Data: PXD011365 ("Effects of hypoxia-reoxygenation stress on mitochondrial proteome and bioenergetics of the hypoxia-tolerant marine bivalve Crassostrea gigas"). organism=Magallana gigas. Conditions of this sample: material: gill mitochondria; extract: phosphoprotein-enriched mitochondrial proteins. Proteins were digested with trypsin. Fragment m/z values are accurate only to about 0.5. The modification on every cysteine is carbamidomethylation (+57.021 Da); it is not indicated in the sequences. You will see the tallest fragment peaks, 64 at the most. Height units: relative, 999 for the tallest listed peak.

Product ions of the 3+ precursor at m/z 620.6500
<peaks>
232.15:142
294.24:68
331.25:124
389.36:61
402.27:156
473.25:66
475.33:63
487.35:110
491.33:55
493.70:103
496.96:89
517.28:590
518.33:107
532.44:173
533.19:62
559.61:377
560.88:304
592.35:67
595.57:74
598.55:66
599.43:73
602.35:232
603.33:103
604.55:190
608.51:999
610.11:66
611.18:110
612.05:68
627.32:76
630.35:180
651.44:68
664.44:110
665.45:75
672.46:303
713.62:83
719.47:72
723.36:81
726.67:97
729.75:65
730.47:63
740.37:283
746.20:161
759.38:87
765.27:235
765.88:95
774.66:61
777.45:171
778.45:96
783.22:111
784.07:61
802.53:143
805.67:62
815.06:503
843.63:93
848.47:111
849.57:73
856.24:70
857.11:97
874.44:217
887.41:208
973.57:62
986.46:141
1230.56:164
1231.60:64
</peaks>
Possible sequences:
* ANAPCILFVDEIDAVGR | 99%
Molecular formula: C81H130N22O26S
Matched intensity: 59%
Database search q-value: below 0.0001
Interpreted peaks: 232.15 [y2 +GR], 331.25 [y3 +V], 402.27 [y4 +A], 517.28 [y5 +D], 630.35 [y6 +I], 759.38 [y7 +E], 874.44 [y8 +D], 973.57 [y9 +V], 487.35 [y9²⁺], 560.88 [y10²⁺ +F], 802.53 [y14²⁺], 627.32 [b6], 740.37 [b7 +L], 887.41 [b8 +F], 986.46 [b9 +V], 493.70 [b9²⁺], 1230.56 [b11 +DE], 672.46 [b12²⁺ +I], 765.27 [b14²⁺ +DA], 815.06 [b15²⁺ +V], 843.63 [b16²⁺ +G], 608.51 [y11-H2O²⁺], 723.36 [b7-NH3], 518.33 [y5 13C], 1231.60 [b11 13C]